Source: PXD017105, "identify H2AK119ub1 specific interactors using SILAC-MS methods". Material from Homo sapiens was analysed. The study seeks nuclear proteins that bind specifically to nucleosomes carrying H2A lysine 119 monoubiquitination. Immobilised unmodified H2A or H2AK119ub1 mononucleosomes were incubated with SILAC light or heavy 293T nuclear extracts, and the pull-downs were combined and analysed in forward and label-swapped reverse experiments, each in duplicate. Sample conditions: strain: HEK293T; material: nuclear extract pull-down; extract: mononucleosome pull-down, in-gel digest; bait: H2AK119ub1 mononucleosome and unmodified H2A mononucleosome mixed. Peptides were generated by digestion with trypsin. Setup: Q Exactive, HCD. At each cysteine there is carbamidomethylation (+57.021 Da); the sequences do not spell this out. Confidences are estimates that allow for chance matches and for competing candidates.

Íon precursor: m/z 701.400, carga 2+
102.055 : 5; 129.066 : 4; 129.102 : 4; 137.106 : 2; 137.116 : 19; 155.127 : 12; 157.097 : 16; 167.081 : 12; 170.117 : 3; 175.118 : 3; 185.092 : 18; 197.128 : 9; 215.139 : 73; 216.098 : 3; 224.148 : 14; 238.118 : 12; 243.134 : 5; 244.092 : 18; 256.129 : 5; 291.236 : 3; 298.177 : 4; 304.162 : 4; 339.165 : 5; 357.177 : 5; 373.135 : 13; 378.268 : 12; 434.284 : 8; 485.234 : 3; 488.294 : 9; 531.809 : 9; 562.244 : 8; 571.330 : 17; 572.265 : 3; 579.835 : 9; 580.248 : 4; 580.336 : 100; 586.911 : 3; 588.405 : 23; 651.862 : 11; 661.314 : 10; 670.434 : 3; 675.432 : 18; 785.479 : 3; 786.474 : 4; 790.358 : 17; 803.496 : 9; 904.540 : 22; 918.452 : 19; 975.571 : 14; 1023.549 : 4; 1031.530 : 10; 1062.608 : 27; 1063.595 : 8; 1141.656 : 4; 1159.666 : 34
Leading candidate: EIPSATQSPISK(+8)K(+8)
Reliability: almost certain
PTMs: a heavy SILAC label on K12 and a heavy SILAC label on K13 | Molecular formula: C48[13C]12H104N12[15N]4O21 | Bond coverage: 10 of 12 | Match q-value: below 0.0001 | Protein match: Myb-binding protein 1A (MYBBP1A, Q9BQG0) | Location: 1156-1168 | Neutral mass: 1400.785 Da | Residues whose order the peaks leave open: E1-I2, P9-I10
Peak annotations: {"155.127": "y1 +K(+8)", "291.236": "y2 +K(+8)", "378.268": "y3 +S", "588.405": "y5 +PI", "675.432": "y6 +S", "803.496": "y7 +Q", "904.540": "y8 +T", "975.571": "y9 +A", "488.294": "y9++", "1062.608": "y10 +S", "531.809": "y10++", "1159.666": "y11 +P", "580.336": "y11++", "243.134": "b2 +EI", "137.116": "y1-H2O", "785.479": "y7-H2O", "786.474": "y7-NH3", "1141.656": "y11-H2O", "571.330": "y11-H2O++", "102.055": "a1", "215.139": "a2", "157.097": "internal PS-CO", "167.081": "internal PS-H2O", "185.092": "internal PS", "216.098": "internal QS", "224.148": "internal SK(+8)", "238.118": "internal PSA-H2O", "256.129": "internal PSA", "298.177": "internal IPS", "357.177": "internal PSAT", "434.284": "internal PISK(+8)", "485.234": "internal PSATQ", "572.265": "internal PSATQS"}